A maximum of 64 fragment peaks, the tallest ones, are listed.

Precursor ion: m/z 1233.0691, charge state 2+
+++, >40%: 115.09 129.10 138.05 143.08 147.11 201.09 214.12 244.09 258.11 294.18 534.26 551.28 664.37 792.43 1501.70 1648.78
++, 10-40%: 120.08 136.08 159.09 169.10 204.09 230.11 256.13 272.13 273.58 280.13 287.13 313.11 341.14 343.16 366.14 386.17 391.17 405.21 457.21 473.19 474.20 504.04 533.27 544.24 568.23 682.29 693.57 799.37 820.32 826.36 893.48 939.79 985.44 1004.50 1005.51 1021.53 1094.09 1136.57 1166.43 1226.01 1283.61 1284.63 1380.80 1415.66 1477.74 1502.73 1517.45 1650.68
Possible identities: {"AAAEGGSSSVFSMFDQTQIQEFK": 0.99}
Monoisotopic mass: 2464.1217 Da | Mass error: +0.8 ppm | Matched intensity: 60% | Backbone bonds with an ion: 16 of 22 | Precursor neutral mass: 2464.124 Da | Residues the ladder does not order: S8-V10, S12-M13, Q20-E21
Fragment matches: 147.11 -> y1, 294.18 -> y2, 551.28 -> y4, 664.37 -> y5, 792.43 -> y6, 893.48 -> y7, 1021.53 -> y8, 1136.57 -> y9, 1283.61 -> y10, 1501.70 -> y12, 1648.78 -> y13, 143.08 -> b2, 214.12 -> b3, 343.16 -> b4, 457.21 -> b6, 544.24 -> b7, 129.10 -> y1-H2O, 405.21 -> y3-H2O, 533.27 -> y4-H2O, 534.26 -> y4-NH3, 1004.50 -> y8-NH3, 115.09 -> a2, 201.09 -> int. AE, 230.11 -> int. QT, 244.09 -> int. DQ, 258.11 -> int. QE, 120.08 -> F immonium, 1005.51 -> y8-NH3 M+1

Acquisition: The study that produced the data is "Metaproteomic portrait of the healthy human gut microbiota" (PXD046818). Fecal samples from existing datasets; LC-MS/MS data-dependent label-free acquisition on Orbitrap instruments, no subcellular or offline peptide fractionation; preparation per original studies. Sample conditions: organism: human gut metagenome; material: feces; clinical group: healthy. enzyme=trypsin. Instrument: orbitrap, HCD.